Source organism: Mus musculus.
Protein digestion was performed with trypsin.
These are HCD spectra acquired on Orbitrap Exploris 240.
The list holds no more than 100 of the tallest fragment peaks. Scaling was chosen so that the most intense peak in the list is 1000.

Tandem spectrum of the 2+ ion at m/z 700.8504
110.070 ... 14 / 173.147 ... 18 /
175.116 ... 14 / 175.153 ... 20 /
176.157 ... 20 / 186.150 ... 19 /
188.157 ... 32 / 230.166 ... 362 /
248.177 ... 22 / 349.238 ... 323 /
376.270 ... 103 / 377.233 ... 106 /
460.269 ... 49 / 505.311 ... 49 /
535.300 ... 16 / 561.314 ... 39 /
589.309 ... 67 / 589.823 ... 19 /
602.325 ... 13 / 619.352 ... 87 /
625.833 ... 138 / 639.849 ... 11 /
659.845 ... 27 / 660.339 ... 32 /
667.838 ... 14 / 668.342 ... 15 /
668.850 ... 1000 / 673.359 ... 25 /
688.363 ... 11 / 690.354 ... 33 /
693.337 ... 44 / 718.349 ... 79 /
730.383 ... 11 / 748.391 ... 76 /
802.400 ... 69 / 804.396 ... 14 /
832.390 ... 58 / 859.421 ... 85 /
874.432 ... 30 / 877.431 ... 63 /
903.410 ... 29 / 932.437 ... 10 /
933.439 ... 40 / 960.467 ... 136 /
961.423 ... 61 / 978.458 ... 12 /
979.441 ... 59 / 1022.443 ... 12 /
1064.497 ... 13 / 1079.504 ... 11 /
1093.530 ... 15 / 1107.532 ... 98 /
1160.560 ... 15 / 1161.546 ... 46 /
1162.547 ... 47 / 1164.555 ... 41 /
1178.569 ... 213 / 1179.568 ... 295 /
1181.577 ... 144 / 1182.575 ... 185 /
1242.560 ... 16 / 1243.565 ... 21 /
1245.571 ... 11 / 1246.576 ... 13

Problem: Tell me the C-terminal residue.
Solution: Lysine (K).

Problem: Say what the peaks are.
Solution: tag ion = 230.166, a1 = 349.238, y1 = 376.270, b1 = 377.233, b2-CH4SO = 460.269, y2 = 505.311, b3-CH4SO = 589.309, y3-NH3 = 602.325, y3 = 619.352, parent-CH4SO++ = 668.850, b4-CH4SO = 718.349, y4-H2O = 730.383, y4 = 748.391, b5-CH4SO = 832.390, y5-H2O = 859.421, y5 = 877.431, y6-CH4SO = 960.467

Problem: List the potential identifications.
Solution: (tmt)-FM(ox)EENEK(tmt) (confidence 0.99)

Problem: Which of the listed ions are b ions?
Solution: b1.

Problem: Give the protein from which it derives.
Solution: B-cell receptor-associated protein 29 (Bcap29, Q61334), residues 151 to 157.

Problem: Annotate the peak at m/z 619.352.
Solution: m/z 619.352 is labelled y3, which refers to the last 3 residues (NEK), charge 1+.

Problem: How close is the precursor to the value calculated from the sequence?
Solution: We calculate m/z 700.8602, so the error is -14.0 ppm.